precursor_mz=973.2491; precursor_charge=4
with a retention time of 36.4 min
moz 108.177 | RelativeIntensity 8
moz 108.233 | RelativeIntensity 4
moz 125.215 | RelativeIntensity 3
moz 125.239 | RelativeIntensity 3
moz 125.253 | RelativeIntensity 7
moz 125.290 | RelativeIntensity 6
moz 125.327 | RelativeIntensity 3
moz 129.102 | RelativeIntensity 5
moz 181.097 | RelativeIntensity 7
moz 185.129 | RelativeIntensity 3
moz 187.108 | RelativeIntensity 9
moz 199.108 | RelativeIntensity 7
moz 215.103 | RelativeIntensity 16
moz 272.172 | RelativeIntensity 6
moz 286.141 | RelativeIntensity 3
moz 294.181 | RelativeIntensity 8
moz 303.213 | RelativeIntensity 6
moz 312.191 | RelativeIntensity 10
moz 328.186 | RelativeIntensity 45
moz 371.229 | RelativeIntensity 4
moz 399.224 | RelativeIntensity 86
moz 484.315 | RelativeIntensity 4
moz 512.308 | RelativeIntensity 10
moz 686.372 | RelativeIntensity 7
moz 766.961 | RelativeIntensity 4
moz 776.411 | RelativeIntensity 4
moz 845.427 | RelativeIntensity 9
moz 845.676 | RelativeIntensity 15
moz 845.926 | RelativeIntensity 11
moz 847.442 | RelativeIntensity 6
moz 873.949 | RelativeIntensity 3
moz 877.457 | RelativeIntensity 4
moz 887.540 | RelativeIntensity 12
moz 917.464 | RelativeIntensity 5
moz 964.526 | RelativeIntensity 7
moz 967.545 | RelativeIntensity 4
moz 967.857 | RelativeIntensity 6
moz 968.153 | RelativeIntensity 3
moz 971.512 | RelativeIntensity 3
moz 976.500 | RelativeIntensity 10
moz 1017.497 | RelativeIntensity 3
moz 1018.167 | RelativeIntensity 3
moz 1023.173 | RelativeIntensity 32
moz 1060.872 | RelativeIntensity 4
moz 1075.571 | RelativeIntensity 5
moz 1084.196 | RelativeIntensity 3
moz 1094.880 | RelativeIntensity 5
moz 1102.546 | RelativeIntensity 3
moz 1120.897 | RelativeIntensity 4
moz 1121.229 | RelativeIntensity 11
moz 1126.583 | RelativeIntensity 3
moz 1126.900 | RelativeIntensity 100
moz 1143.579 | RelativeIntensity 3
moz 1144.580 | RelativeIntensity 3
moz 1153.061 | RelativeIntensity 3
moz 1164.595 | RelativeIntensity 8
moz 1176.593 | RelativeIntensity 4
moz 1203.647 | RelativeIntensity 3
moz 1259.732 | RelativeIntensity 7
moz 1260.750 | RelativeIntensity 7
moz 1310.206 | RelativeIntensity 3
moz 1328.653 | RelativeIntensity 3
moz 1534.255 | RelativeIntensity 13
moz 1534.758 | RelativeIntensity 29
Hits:
1. DVLAIPTIPGEKTEAERFPGAEQTYTVEAMVQDRK (strong)
Chemical formula: C170H273N45O57S
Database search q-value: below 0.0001
Protein: Proline--tRNA ligase (proS, B2UL92)
Organism: Akkermansia muciniphila
Interpreted peaks: y1-H2O = 129.102, int. PT-H2O = 181.097, int. LA = 185.129, a2 = 187.108, int. PT = 199.108, b2 = 215.103, int. IPT-H2O = 294.181, y2 = 303.213, int. IPT = 312.191, b3 = 328.186, a4 = 371.229, b4 = 399.224, a5 = 484.315, b5 = 512.308, y6 = 776.411, y7 = 847.442, y8 = 976.500, y27³⁺ = 1023.173, y28³⁺ = 1060.872, y9 = 1075.571, y30³⁺ = 1126.900, y31³⁺ = 1164.595, y10 = 1176.593, y23²⁺ = 1328.653, y27²⁺ = 1534.255, y27²⁺+i = 1534.758

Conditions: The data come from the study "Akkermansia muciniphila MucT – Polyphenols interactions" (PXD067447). The specimen is from Akkermansia muciniphila ATCC BAA-835. Sample conditions: strain: MucT (ATCC BAA-835); material: cells; medium: basal medium; treatment: vehicle control; time: 12 h. Digested with trypsin. Spectra were acquired by HCD fragmentation; the instrument was Orbitrap Exploris 480.